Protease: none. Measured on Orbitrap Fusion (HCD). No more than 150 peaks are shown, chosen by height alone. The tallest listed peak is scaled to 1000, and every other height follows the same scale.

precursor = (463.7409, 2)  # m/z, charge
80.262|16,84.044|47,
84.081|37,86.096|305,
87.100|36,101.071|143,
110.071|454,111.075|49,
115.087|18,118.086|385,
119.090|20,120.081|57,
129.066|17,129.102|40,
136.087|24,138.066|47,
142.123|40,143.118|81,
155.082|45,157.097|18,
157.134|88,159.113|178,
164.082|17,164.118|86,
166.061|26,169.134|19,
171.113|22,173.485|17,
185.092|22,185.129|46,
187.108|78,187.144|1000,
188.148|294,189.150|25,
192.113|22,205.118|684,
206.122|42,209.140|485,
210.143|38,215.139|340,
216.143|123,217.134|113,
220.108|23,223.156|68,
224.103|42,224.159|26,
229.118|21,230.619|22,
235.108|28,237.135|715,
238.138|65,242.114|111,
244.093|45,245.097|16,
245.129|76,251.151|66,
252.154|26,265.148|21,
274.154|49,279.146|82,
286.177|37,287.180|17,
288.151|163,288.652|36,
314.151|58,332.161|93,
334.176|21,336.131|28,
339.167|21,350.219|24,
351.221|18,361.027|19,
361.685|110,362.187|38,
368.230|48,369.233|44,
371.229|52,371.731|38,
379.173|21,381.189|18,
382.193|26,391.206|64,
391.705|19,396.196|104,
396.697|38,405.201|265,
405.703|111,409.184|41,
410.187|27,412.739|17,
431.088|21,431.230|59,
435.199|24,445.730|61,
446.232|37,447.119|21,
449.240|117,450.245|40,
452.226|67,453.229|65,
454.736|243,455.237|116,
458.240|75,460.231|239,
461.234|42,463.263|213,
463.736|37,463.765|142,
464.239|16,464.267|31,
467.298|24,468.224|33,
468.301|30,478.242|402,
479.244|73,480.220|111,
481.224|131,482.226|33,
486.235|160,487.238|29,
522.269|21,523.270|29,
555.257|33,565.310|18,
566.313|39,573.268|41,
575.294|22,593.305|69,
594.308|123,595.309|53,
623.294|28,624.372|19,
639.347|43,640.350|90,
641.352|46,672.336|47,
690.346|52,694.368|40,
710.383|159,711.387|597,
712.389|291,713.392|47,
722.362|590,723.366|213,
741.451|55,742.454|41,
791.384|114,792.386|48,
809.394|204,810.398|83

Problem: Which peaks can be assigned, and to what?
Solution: 118.09 is y_1; 205.12 is y_2; 449.24 is y_4; 690.35 is y_7; 237.14 is b_2; 391.21 is b_4; 478.24 is b_5; 575.29 is b_6; 288.15 is b_6^2+; 722.36 is b_7; 361.69 is b_7^2+; 809.39 is b_8; 405.20 is b_8^2+; 187.11 is y_2-H2O; 334.18 is y_3-H2O; 431.23 is y_4-H2O; 672.34 is y_7-H2O; 460.23 is b_5-H2O; 230.62 is b_5-H2O^2+; 279.15 is b_6-H2O^2+; 791.38 is b_8-H2O; 396.20 is b_8-H2O^2+; 209.14 is a_2; 450.25 is a_5; 694.37 is a_7; 454.74 is precursor-H2O^2+; 155.08 is internal-PG; 157.10 is internal-SP-CO; 185.09 is internal-SP; 217.13 is internal-PF-CO; 224.10 is internal-PGS-H2O; 235.11 is internal-FS; 242.11 is internal-PGS; 245.13 is internal-PF; 314.15 is internal-SPF-H2O; 332.16 is internal-SPF; 339.17 is internal-PGSP; 486.24 is internal-PGSPF; 573.27 is internal-PGSPFS; 110.07 is immonium H; 120.08 is immonium F; 111.08 is immonium H iso1; 119.09 is y_1 iso1; 206.12 is y_2 iso1; 210.14 is a_2 iso1; 238.14 is b_2 iso1; 288.65 is b_6^2+ iso1; 362.19 is b_7^2+ iso1; 396.70 is b_8-H2O^2+ iso1; 405.70 is b_8^2+ iso1; 455.24 is precursor-H2O^2+ iso1; 461.23 is b_5-H2O iso1; 479.24 is b_5 iso1; 487.24 is internal-PGSPF iso1; 723.37 is b_7 iso1; 792.39 is b_8-H2O iso1; 810.40 is b_8 iso1

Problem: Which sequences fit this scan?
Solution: HVPGSPFSV, probability 99%
Probable co-eluting peptide: TLAGDVHIV, 2+, precursor 462.76. Ions: 215.14 is b_2; 286.18 is b_3; 368.23 is y_3; 467.30 is y_4; 639.35 is y_6; 710.38 is y_7